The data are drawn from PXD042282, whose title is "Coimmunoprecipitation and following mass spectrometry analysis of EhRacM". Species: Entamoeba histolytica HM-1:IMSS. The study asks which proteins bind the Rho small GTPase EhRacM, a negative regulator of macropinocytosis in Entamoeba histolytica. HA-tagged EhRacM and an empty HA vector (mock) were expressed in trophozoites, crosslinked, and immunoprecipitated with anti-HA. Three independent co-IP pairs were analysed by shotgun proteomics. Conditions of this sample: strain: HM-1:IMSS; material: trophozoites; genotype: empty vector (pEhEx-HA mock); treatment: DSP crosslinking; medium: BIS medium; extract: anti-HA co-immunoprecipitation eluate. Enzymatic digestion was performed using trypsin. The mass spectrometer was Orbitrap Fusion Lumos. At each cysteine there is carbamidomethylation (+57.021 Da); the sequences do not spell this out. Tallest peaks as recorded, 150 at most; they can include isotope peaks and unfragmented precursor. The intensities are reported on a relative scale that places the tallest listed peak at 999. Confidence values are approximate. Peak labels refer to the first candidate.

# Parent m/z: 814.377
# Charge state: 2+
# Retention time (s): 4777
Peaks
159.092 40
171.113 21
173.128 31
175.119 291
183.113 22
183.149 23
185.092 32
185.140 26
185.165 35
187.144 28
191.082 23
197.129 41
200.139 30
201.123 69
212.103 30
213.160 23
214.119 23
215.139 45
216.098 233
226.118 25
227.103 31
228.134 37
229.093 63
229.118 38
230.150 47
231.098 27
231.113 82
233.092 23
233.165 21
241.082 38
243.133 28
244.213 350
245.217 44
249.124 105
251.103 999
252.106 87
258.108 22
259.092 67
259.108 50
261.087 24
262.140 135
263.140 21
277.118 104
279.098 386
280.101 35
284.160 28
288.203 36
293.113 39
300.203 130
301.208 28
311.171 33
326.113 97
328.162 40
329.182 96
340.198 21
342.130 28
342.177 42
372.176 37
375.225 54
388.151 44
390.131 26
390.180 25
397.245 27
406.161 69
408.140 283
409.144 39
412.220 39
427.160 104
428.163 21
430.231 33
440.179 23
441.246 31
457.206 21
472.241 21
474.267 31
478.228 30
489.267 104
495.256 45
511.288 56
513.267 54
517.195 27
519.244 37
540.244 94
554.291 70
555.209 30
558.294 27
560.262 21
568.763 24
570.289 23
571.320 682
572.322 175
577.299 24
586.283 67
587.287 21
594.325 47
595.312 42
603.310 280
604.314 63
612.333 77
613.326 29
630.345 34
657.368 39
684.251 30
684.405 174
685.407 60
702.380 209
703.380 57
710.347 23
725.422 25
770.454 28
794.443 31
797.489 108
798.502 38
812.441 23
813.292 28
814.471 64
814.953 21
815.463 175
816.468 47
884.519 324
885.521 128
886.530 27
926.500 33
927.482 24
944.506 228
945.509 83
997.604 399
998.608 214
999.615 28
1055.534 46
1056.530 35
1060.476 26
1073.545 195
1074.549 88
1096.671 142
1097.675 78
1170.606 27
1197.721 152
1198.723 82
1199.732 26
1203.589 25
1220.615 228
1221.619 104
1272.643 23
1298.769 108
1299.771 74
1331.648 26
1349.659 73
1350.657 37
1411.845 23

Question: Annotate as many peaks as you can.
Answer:
mz,ion
262.140,y2
375.225,y3
489.267,y4
603.310,y5
702.380,y6
944.506,y8
1073.545,y9
1220.615,y10
1349.659,y11
279.098,b2
408.140,b3
555.209,b4
684.251,b5
472.241,y4-17
586.283,y5-17
926.500,y8-18
927.482,y8-17
1055.534,y9-18
1203.589,y10-17
1331.648,y11-18
261.087,b2-18
390.131,b3-18
251.103,a2
328.162,int(VNN)
342.177,int(NNI)
372.176,int(EEL)
388.151,int(EFE-18)
406.161,int(EFE)
440.179,int(YEF)
441.246,int(LVNN)
457.206,int(NNID)
519.244,int(FEEL)
252.106,a2 iso1
263.140,y2 iso1
280.101,b2 iso1
409.144,b3 iso1
587.287,y5-17 iso1
604.314,y5 iso1
703.380,y6 iso1
945.509,y8 iso1
1056.530,y9-18 iso1
1074.549,y9 iso1
1221.619,y10 iso1
1350.657,y11 iso1

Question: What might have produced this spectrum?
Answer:
1. DYEFEELVNNIDK	99%
Probably co-isolated: TNLTTVISLLPPTTR, charge 2, m/z 813.98; its peaks: y1 175.119, b2 216.098, b3 329.182, b4 430.231, y4 474.267, y5 571.320, b6 630.345, y6 684.405, y7 797.489, y8 884.519, y9 997.604, y10 1096.671, y11 1197.721, y12 1298.769, y13 1411.845